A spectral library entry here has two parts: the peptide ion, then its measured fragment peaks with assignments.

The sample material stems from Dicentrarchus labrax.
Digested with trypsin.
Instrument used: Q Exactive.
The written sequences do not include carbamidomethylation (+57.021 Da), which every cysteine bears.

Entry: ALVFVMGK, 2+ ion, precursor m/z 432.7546
157.134 <100%> [a2+]  86.097 <80%> [imm. L/I]  185.128 <46%> [b2+]  335.174 <41%> [y3+]  72.081 <39%> [imm. V]
247.144 <30%> [VF internal]  204.134 <27%> [y2+]  581.311 <23%> [y5+]  120.081 <19%> [imm. F]  219.149 <19%> [VF-CO internal]
680.379 <14%> [y6+]  346.212 <12%> [VFV internal]  129.102 <9%> [y1-H2O+]  147.113 <8%> [y1+]  185.165 <8%> [LV-CO internal]
98.985 <6%>  186.124 <5%> [y2-H2O+]  84.081 <5%> [imm. K-NH3]  284.197 <4%> [b3+]  70.066 <4%>
233.165 <4%>  89.060 <4%>  133.086 <4%>  239.176 <3%>  104.053 <3%> [imm. M]
213.160 <3%> [LV internal]  130.086 <2%> [y1-NH3+]  602.363 <2%>  175.119 <2%>  320.687 <2%>
177.112 <2%>  543.314 <2%>  203.121 <2%> [VM-CO internal]  378.185 <2%> [FVM internal]  317.164 <2%> [y3-H2O+]
435.206 <2%> [FVMG internal]  231.116 <1%> [VM internal]  210.950 <1%>  136.076 <1%>  197.128 <1%>
110.072 <1%>  288.137 <1%> [VMG internal]  217.137 <1%>  407.210 <1%>  489.278 <1%>
301.191 <1%>  208.953 <1%>
P(correct): 99%

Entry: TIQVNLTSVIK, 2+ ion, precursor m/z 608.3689
187.144 <100%> [a2+]  86.097 <54%> [imm. L/I]  758.451 <45%>  101.071 <26%> [imm. Q]  215.139 <19%> [b2+]
871.534 <19%>  671.419 <18%>  187.071 <18%>  159.076 <17%>  327.130 <17%>
774.471 <16%> [y7+]  547.345 <15%> [y5+]  129.102 <15%> [y1-H2O+]  1001.599 <15%> [y9+]  873.538 <14%> [y8+]
147.113 <13%> [y1+]  492.298 <12%> [y9-H2O++]  84.045 <12%> [imm. Q-NH3]  136.076 <12%>  343.197 <11%> [b3+]
175.119 <11%>  120.081 <10%>  200.139 <9%> [QV-CO internal]  84.081 <9%> [imm. K-NH3]  692.335 <8%>
446.297 <8%> [y4+]  244.093 <8%>  345.140 <8%>  228.134 <8%> [QV internal]  325.151 <8%>
110.072 <7%>  183.113 <7%>  143.118 <7%>  130.086 <7%> [y1-NH3+]  506.271 <6%>
260.197 <6%> [y2+]  984.571 <5%> [y9-NH3+]  819.402 <5%>  141.102 <5%>  92.486 <4%>
660.426 <4%> [y6+]  142.123 <4%>  438.235 <4%>  501.314 <4%>  242.150 <4%> [IQ internal]
497.271 <4%>  614.398 <4%>  169.097 <4%>  173.129 <4%>  201.123 <4%>
240.134 <4%>  440.215 <4%>  799.465 <4%>  226.155 <4%>  299.135 <3%>
412.219 <3%>  173.092 <3%>  707.376 <3%>  102.055 <3%>  185.165 <3%>
131.082 <3%>  98.097 <3%>  947.491 <3%>  551.329 <3%>
P(correct): 99%

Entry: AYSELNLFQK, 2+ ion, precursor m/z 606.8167
136.076 <100%> [imm. Y]  120.081 <79%> [imm. F]  86.097 <69%> [imm. L/I]  207.113 <63%> [a2+]  129.102 <26%> [y1-H2O+]
978.525 <21%> [y8+]  235.108 <20%> [b2+]  84.081 <20%> [imm. K-NH3]  258.144 <15%> [y2-NH3+]  147.113 <14%> [y1+]
104.053 <11%>  649.366 <11%> [y5+]  84.045 <10%> [imm. E-H2O]  422.239 <10%> [y3+]  175.119 <10%>
201.123 <9%>  217.081 <9%> [SE internal]  110.071 <9%>  130.086 <9%> [y1-NH3+]  101.071 <9%> [imm. Q]
573.839 <9%>  762.400 <8%>  156.077 <8%>  228.134 <8%> [LN internal]  217.134 <8%>
102.055 <7%> [imm. E]  535.324 <7%> [y4+]  275.171 <7%> [y2+]  143.081 <6%>  219.080 <6%>
240.134 <6%>  239.095 <6%>  762.453 <6%> [y6+]  217.097 <6%> [b2-H2O+]  793.445 <6%>
263.102 <5%>  199.180 <5%>  378.129 <5%>  341.219 <5%> [LNL internal]  631.320 <5%>
891.497 <5%> [y7+]  557.292 <5%>  225.043 <5%>  177.102 <5%>  189.087 <4%> [SE-CO internal]
215.139 <4%>  304.128 <4%> [b3-H2O+]  119.049 <4%>  171.113 <4%>  276.135 <4%> [FQ internal]
993.481 <4%>  191.085 <4%>  171.076 <4%>  91.055 <4%>  169.133 <4%>
444.206 <4%> [SELN internal]  532.248 <4%>  303.144 <4%>  257.161 <4%> [y2-H2O+]  159.092 <4%>
880.397 <4%>  143.118 <4%>  200.139 <4%> [LN-CO internal]  233.165 <4%>
P(correct): 99%